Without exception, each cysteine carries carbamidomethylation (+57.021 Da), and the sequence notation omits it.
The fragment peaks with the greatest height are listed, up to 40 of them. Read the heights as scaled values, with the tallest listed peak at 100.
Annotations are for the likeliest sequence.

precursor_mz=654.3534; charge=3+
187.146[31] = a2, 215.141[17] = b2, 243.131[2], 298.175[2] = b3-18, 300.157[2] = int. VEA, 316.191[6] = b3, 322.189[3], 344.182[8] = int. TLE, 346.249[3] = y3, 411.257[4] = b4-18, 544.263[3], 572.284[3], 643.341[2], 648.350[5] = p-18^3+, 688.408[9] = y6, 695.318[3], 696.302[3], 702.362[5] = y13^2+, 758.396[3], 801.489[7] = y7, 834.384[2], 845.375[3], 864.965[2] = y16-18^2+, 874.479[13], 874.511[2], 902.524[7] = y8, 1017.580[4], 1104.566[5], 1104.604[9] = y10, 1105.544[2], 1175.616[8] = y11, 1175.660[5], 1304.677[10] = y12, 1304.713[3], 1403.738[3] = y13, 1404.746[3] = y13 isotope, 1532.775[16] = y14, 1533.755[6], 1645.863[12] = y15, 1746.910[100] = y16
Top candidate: TITLEVEASDTIENVKAK (very strong, 99%)
Modifications: none
Intensity explained: 80%
Bond coverage: 11 of 17
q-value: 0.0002
From protein: Polyubiquitin-B (D915_009444, A0A2H1BXU1)
Measured neutral mass: 1960.038 Da

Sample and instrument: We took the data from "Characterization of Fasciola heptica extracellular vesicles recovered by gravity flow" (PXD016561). In terms of species, the sample is from Fasciola hepatica. The sample: material: extracellular vesicles from excretory-secretory products; time: adult stage, 5 h culture; extract: gravity flow dialysis isolation. The peptides result from digestion with trypsin.